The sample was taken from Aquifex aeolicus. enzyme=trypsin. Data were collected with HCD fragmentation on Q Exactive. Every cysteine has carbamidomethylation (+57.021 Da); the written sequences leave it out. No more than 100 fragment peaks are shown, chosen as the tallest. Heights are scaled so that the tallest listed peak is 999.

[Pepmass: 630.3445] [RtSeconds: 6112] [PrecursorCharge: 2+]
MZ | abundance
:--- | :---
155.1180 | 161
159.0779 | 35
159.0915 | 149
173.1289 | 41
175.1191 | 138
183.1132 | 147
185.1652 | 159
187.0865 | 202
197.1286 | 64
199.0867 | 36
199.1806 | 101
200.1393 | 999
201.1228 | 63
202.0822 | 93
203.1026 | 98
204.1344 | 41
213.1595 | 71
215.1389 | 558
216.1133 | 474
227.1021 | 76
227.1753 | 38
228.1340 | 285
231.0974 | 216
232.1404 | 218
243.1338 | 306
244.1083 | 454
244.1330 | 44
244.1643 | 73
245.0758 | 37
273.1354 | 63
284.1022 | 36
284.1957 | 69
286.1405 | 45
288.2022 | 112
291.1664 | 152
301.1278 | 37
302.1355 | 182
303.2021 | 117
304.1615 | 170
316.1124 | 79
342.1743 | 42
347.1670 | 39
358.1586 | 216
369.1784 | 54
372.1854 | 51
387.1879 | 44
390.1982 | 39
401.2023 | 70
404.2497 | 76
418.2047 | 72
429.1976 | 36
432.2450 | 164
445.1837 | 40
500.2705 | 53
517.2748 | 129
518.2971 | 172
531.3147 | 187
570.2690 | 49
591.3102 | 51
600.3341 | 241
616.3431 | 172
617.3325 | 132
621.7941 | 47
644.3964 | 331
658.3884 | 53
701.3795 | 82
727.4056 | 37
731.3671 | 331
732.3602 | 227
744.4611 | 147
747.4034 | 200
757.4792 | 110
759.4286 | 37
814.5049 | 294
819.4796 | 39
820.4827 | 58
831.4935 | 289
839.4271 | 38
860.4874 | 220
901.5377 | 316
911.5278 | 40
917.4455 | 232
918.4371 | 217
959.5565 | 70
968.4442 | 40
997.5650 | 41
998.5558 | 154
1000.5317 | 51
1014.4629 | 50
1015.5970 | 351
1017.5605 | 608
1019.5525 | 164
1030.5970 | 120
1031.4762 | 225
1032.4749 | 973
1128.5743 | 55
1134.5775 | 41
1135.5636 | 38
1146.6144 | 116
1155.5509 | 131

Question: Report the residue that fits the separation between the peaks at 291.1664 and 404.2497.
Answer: Gap of 113.0833 observed, consistent with residue mass 113.0841 for leucine or isoleucine (L/I).

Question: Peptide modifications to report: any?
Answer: Nope.

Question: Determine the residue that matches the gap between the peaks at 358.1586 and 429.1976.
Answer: The residue matching the gap of 71.0390 is alanine (A), residue mass 71.0371.

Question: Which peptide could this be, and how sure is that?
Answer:
#1 LEDASLLNLSGK (0.99)

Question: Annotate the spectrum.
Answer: y10 at 1017.56 | a2 at 215.14 | b2 at 243.13 | y8 at 831.49 | b3 at 358.16 | y5 at 518.30 | y3 at 291.17 | y7 at 744.46 | y4 at 404.25 | y10-NH3 at 1000.53 | y2 at 204.13 | b4 at 429.20
Further peaks fit a co-eluting peptide: TEAVIFPIGGEK/2 at m/z 630.84, with b2 at 231.10 | b3 at 302.14 | y4 at 390.20 | b4 at 401.20 | y6 at 600.33 | y7 at 747.40 | y8 at 860.49 | y9 at 959.56 | y10 at 1030.60